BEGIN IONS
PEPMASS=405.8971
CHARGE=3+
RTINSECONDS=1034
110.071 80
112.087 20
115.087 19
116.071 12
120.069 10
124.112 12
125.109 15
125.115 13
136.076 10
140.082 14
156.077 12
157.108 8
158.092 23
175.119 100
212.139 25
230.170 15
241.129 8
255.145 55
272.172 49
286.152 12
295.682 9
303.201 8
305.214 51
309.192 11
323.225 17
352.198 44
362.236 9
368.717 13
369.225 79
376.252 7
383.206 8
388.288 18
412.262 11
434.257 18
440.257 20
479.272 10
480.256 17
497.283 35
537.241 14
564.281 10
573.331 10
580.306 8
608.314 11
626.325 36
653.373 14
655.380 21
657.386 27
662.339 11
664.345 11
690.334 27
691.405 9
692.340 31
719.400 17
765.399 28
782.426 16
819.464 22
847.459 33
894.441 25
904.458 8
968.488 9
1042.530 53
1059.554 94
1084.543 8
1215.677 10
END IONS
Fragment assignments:
- 175.119: y1 +R
- 272.172: y2 +P
- 369.225: y3 +P
- 497.283: y4 +Q
- 626.325: y5 +E
- 782.426: y6 +R
- 434.257: b1 +(+304.21)-E
- 295.682: b2 2+ +R
- 719.400: b3 +E
- 847.459: b4 +Q
- 157.108: y1-H2O
- 158.092: y1-NH3
- 255.145: y2-NH3
- 352.198: y3-NH3
- 479.272: y4-H2O
- 480.256: y4-NH3
- 608.314: y5-H2O
- 765.399: y6-NH3
- 383.206: y6-NH3 2+
- 573.331: b2-NH3
- 691.405: a3
- 819.464: a4
- 1215.677: prec
- 286.152: internal-RE
- 112.087: immonium R-NH3
- 305.214: cleaved tag
Interpretation: (+304.21)-EREQPPR (confident)
Monoisotopic mass: 1214.6692 Da | Bond coverage: 6 of 6 | Observed mass: 1214.669 Da | Residues whose order the peaks leave open: none

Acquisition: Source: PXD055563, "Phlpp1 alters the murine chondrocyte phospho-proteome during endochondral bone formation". The analysed material came from Mus musculus. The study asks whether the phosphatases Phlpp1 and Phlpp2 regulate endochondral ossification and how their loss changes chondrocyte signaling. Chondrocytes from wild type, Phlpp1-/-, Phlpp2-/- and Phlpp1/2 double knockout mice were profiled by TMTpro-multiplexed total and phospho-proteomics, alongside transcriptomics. The sample: material: chondrocytes; extract: total protein (unenriched); fraction: 08. Proteins were digested with trypsin. Acquisition was done on Orbitrap Fusion Lumos.